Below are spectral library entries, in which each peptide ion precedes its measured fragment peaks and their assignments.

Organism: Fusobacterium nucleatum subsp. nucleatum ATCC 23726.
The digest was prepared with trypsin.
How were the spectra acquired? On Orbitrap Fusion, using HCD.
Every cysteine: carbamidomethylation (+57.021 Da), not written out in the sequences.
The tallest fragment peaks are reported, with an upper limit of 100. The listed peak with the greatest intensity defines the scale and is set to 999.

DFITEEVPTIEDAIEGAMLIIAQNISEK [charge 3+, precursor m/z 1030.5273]
163.111 77
171.113 90
173.446 111
173.455 999
175.119 135
179.143 81
181.098 85
181.123 170
182.350 66
183.114 118
187.144 113
195.101 70
197.128 149
199.108 131
200.103 90
200.139 122
201.124 191
215.139 194
216.098 88
223.108 74
227.176 92
228.134 89
229.119 101
231.098 247
231.112 88
235.108 479 a_2
243.135 193
259.093 131
261.161 103
263.103 514 b_2
289.163 89
294.182 94
298.141 93
298.178 100 int. VPT
314.147 114 int. AQN
360.141 372 int. TEE
363.188 470 y_3
367.162 103
376.187 220 b_3
399.242 85
427.231 172 int. IAQN
441.235 208 int. PTIE
446.261 191
459.221 139 b_4-H2O
475.185 124
477.236 134 b_4
513.232 88
540.315 196
556.264 151 int. PTIED
588.268 148 b_5-H2O
590.317 213 y_5
599.308 114
609.291 150
615.318 121
627.299 126 int. PTIEDA
702.354 93
717.308 192 b_6-H2O
718.375 285 y_6
735.320 213 b_6
740.382 152
744.438 111
781.580 85
786.393 130
789.412 649 y_7
834.389 205 b_7
881.381 142
902.497 807 y_8
922.239 96
932.517 134
997.484 231
1015.578 361 y_9
1043.520 102
1102.624 175
1108.505 201
1127.555 92 b_10-H2O
1128.525 103
1128.666 253 y_10
1213.621 108
1242.612 109
1254.680 102
1259.706 197 y_11
1301.074 96
1387.759 277 y_13
1516.815 145 y_14
1766.182 95
1924.026 91
Estimated confidence: secure

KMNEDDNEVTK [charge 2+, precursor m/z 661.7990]
129.097 27
129.102 546 y_1-H2O
130.086 72 y_1-NH3
147.113 137 y_1
157.109 23
158.092 91
165.330 17
167.118 46
173.092 58
173.454 141
175.119 346
184.144 21
186.088 38
198.124 34
201.087 202
212.139 18
215.121 31
216.098 80
225.106 33
230.150 49 y_2-H2O
241.130 50
244.093 57
248.161 271 y_2
258.158 17
259.140 208
259.155 26
269.125 28
272.125 76
276.167 108
287.135 78
297.120 35
313.152 20
315.130 23
329.163 23
341.146 39
347.229 71 y_3
355.173 83
356.157 95
359.121 21 int. NED
368.157 20
373.183 223
380.157 22
386.168 100
390.210 40
398.168 21
409.183 36
426.210 65
427.194 99
442.193 49
444.221 132
456.138 18
461.216 18
461.248 999
467.670 28
469.205 59
470.189 19
473.130 19
474.147 39 int. NEDD
476.274 21 y_4
487.216 125
488.686 20 b_8^2
503.227 19 b_4
524.197 17
573.219 17
583.289 19
585.179 21
590.315 79 y_5
599.288 30
601.230 19 b_5-NH3
609.264 29
617.302 101
618.258 49 b_5
619.305 43
626.290 102
627.279 76
643.318 134
644.303 220
653.288 43 p-NH3^2
665.168 18
666.273 23
700.208 21
705.342 67 y_6
716.258 20 b_6-NH3
717.235 58
733.285 54 b_6
816.301 28
820.369 63 y_7
830.298 24 b_7-NH3
847.327 75 b_7
949.409 68 y_8
959.345 48 b_8-NH3
960.361 20
976.371 179 b_8
1030.406 25
1046.430 61 y_9-NH3
1063.457 163 y_9
1075.439 58 b_9
1159.473 25
1176.484 30 b_10
1194.498 166 y_10
Estimated confidence: secure

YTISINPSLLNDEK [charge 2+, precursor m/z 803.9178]
136.076 999 Imm-Y
147.113 538 y_1
158.093 240
171.077 101
173.129 204
173.457 115
175.119 108
183.113 127
186.088 241
187.145 127
192.102 260
197.129 79
199.072 379
200.140 192
201.124 324
212.104 88
215.139 131
218.150 547
219.114 75
228.135 110
229.119 140
230.081 99
237.124 385 a_2
240.135 79
247.108 430 b_2-H2O
249.161 90
250.119 81
258.146 105 y_2-H2O
265.119 464 b_2
272.173 135
276.156 126 y_2
278.114 127
280.166 117 int. PSL-H2O
281.125 74
284.161 145 int. TIS-H2O
296.198 76
298.177 146 int. PSL
302.172 73 int. TIS
315.168 107 int. SIN
317.219 199
333.157 314
334.141 306
360.193 185 b_3-H2O
362.136 521
391.184 98 y_3
392.184 109
394.210 103
404.194 76
429.215 124
447.225 303 b_4-H2O
461.205 265
465.235 80 b_4
505.227 288 y_4
508.279 76
532.243 145
564.280 215
571.297 75
597.285 76
618.312 269 y_5
640.333 119 int. PSLLND
723.370 160
731.397 138 y_6
767.455 88
790.378 84
814.399 200
815.401 262
818.429 114 y_7
836.454 160
861.414 146
898.458 112 y_8-NH3
913.467 78
915.481 693 y_8
935.476 74
947.487 150
960.484 77
1000.500 78
1001.502 155
1008.482 138
1029.524 262 y_9
1064.519 133
1077.594 148
1101.544 101
1102.550 221
1105.554 97
1107.552 74
1148.632 237
1165.568 152
1176.535 85
1193.561 850
1205.654 78
1229.643 147 y_11
1247.702 75
1264.634 202
1276.687 124
1292.630 466
1363.704 338
1391.699 254
1423.760 73
1434.742 150
1462.736 112
Estimated confidence: secure